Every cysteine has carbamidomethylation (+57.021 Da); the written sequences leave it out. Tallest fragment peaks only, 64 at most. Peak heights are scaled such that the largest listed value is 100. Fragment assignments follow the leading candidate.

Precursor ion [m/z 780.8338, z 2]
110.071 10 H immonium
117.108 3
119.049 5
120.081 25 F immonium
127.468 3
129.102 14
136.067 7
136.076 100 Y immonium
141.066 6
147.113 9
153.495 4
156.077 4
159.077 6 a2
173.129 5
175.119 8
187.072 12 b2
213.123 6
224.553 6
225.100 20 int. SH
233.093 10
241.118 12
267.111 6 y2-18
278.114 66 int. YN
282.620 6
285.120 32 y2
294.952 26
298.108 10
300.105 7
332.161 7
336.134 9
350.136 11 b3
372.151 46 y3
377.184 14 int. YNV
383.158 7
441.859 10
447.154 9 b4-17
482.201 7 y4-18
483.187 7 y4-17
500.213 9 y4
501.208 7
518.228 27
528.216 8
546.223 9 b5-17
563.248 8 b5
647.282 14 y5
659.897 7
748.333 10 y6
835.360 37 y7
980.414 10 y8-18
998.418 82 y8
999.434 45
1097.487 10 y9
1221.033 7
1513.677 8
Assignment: GEYNVYSTFQSHE
P(correct): 99%
Other contenders: none close
Modified residues: none
Elemental formula: C69H93N17O25
Calculated monoisotopic mass: 1559.6529 Da
Matched intensity: 66%
Cleavages seen: 10 of 12
Observed mass: 1559.653 Da

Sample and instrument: Sample source (organism): Homo sapiens. Fragmentation technique: HCD.